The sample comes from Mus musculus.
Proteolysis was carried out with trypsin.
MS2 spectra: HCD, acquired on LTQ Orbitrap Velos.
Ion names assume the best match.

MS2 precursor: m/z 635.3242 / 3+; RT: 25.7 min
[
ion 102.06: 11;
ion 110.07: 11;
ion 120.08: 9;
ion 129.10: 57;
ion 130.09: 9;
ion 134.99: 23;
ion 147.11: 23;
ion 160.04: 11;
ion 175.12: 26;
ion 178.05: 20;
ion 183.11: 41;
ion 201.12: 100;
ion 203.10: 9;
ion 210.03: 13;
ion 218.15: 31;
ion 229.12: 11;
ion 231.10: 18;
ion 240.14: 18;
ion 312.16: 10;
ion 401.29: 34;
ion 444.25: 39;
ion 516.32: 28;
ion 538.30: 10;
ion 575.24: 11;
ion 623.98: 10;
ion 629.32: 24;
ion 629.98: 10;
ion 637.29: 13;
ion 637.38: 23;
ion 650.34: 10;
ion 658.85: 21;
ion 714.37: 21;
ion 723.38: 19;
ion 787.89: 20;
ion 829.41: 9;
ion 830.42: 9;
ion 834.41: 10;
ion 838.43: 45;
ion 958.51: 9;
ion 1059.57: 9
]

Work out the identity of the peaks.
y(1) = 147.11, y(2) = 218.15, y(4) = 444.25, y(7) = 830.42, y(8) = 958.51, y(9) = 1059.57, y(11)++ = 658.85, y(12)++ = 723.38, y(13)++ = 787.89, y(14)++ = 838.43, b(2) = 229.12, y(1)-H2O = 129.10, y(1)-NH3 = 130.09, y(11)-NH3++ = 650.34, y(12)-H2O++ = 714.37, y(14)-H2O++ = 829.41, b(3)-H2O = 312.16, a(1) = 102.06, a(2) = 201.12, prec-H2O+++ = 629.32, TE-CO internal = 203.10, TE internal = 231.10

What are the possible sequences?
EVTEEEKTKEEKPEAK (99%)

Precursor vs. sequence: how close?
Theory gives m/z 635.3213; the error is then +4.5 ppm.